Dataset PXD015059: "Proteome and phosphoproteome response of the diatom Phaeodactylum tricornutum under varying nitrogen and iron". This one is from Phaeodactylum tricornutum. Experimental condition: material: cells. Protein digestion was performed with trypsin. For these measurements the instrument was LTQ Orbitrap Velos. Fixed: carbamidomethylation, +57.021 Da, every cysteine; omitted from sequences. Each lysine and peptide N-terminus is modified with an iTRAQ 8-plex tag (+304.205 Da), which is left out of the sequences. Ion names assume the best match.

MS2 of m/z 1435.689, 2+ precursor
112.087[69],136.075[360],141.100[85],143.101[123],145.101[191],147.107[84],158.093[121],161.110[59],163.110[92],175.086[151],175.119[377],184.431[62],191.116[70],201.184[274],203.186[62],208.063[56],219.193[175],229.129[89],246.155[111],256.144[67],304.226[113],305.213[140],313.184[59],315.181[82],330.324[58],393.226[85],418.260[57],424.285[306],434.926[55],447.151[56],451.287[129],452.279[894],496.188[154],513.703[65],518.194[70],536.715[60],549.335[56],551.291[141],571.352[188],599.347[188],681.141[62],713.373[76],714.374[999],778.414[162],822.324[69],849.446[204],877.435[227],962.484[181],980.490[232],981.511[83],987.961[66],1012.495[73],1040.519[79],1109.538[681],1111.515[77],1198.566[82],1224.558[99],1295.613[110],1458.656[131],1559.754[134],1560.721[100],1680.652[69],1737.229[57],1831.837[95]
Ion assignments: 175.119: y1 +R, 246.155: y2 +A, 393.226: y3 +F, 551.291: y5 +SA, 778.414: y7 +VQ, 980.490: y8 +W[+15.9949], 1109.538: y9 +E, 1224.558: y10 +D, 1458.656: y12 +YA, 452.279: b1 +F, 599.347: b2 +F, 714.374: b3 +D, 877.435: b4 +Y, 1198.566: b7 +YGT, 158.093: y1-17, 229.129: y2-17, 962.484: y8-18, 424.285: a1, 571.352: a2, 849.446: a4, 447.151: int. DEW[+15.9949], 112.087: imm(R-17), 136.075: imm(Y), 305.213: intact tag
Potential peptides:
1) FFDYYGTLTYADEW[+15.9949]VQSAFAR (prob. 0.90)
PTMs: oxidation on W14 | Formula: C129[13C]7H184N29[15N]O39 | Intensity explained: 63% | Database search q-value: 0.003 | From protein: Uncharacterized protein (PTTT1_LOCUS39312, A0A8J9TIT4) | Species: Phaeodactylum tricornutum | Observed mass: 2869.363 Da | Stretches of unproven order: Y5-T7, L8-T9, Y10-A11, V15-Q16, S17-A18